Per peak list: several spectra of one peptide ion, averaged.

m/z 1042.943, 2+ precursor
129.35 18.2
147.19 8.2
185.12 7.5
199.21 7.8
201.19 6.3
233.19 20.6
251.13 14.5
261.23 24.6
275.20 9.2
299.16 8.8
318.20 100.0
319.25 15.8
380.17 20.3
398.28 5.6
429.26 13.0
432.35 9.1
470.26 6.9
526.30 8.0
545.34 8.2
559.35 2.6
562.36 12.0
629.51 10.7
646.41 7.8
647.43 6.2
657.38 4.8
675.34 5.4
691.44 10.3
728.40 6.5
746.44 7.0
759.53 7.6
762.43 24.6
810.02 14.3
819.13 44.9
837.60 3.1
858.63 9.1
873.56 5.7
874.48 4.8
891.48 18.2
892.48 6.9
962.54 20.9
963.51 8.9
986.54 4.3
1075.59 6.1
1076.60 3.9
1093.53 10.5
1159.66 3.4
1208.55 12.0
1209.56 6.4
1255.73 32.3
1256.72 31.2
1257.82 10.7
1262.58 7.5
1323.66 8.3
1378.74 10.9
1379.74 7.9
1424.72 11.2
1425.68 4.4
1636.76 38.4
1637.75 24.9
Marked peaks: y1 (147.19), y3 (275.20), y6 (562.36), y7 (691.44), y9 (891.48), y10 (962.54), y11 (1093.53), y12 (1208.55), y14 (1424.72), y16 (1636.76), y16++ (819.13), y19++ (986.54), b2 (261.23), b3 (318.20), y5-H2O (429.26), y6-NH3 (545.34), y9-H2O (873.56), y11-H2O (1075.59), y16-H2O++ (810.02), a2 (233.19), b7 or y8 (762.43), y13 or b12 (1323.66), y9 13C (892.48), y10 13C (963.51), y12 13C (1209.56), y14 13C (1425.68), y16 13C (1637.75)
Best hit: LFGMPDTDDMAEAEDATAGK - 0.99
Elemental formula: C86H133N21O35S2
Monoisotopic mass: 2083.8714 Da
Share of listed intensity explained: 60%

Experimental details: The biological material was derived from Zea mays. Fragmentation technique: HCD. Expect fragment mass errors of up to 0.5 m/z.